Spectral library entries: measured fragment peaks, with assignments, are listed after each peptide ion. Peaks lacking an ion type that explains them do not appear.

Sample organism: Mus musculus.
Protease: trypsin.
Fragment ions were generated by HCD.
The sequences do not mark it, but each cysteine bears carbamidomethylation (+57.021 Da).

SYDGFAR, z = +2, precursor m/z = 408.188
BEGIN PEAKS
112.087  2 <imm R-NH3>
120.081  20 <imm F>
136.076  28 <imm Y>
158.092  3 <y1-NH3>
175.119  12 <y1>
205.097  1 <internal GF>
223.107  100 <a2>
229.129  6 <y2-NH3>
233.092  1 <b2-H2O>
246.154  4 <y2>
251.102  6 <b2>
279.098  3 <internal YD>
320.124  4 <internal DGF>
376.197  2 <y3-NH3>
393.223  2 <y3>
433.220  2 <y4-NH3>
450.245  41 <y4>
547.265  3 <y5-H2O>
548.248  4 <y5-NH3>
565.272  60 <y5>
728.331  4 <y6>
END PEAKS
Match probability: 99%